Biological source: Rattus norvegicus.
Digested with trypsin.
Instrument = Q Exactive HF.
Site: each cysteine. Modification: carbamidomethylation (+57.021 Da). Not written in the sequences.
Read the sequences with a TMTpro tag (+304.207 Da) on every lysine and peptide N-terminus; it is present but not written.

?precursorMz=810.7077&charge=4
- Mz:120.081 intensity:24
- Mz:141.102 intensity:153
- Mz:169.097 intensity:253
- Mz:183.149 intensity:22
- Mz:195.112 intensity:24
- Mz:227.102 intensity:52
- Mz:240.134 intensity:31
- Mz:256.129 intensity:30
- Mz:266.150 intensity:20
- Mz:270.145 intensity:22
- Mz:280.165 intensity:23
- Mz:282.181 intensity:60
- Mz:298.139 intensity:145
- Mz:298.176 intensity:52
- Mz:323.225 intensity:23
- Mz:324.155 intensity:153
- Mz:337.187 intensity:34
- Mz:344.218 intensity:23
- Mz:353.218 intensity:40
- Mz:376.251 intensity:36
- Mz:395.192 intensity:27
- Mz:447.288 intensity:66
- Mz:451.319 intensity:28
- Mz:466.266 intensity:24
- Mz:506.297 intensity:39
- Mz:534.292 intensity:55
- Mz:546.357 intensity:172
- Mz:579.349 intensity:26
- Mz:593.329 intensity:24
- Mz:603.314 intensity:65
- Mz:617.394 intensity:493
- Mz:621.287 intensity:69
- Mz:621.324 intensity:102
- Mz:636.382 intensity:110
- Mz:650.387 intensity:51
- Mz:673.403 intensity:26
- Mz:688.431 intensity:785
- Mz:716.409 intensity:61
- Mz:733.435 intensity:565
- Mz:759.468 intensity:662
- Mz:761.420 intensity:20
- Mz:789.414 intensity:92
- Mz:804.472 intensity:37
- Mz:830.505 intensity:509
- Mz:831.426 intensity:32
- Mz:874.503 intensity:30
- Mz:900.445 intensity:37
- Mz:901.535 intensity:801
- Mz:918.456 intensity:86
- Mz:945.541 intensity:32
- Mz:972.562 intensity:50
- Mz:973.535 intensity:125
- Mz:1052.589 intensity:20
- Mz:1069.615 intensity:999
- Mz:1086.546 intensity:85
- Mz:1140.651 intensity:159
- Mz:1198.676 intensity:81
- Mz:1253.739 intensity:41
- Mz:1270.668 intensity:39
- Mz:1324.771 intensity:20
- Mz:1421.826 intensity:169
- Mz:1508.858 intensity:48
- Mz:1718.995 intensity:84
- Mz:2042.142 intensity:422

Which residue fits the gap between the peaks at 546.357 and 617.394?
The gap equals 71.037 and corresponds to alanine (A), which has a residue mass of 71.037.

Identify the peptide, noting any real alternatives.
AAVAAAAAPAEPPEPLSPALAPAPAPPGPLPR (prob. 99%)

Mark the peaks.
636.382 y6, 733.435 y7, 804.472 y8, 972.562 y10, 1140.651 y12, 1253.739 y13, 1324.771 y14, 1421.826 y15, 1508.858 y16, 1718.995 y18, 2042.142 y21, 376.251 b1, 447.288 b2, 546.357 b3, 617.394 b4, 688.431 b5, 759.468 b6, 830.505 b7, 901.535 b8, 1198.676 b11, 716.409 y7-NH3, 1052.589 y11-NH3, 141.102 int AP-CO, 169.097 int AP, 195.112 int PP, 227.102 int EP, 240.134 int AAP, 256.129 int SPA, 266.150 int PAP, 280.165 int PLS-H2O, 282.181 int PAL, 298.139 int PAE, 298.176 int PLS, 324.155 int EPP, 337.187 int APAP, 353.218 int PALA, 395.192 int PAEP, 466.266 int PLSPA, 534.292 int PPEPL, 579.349 int PLSPAL, 621.287 int PAEPPE, 621.324 int PPEPLS

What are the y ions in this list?
y6, y7, y8, y10, y12, y13, y14, y15, y16, y18 and y21.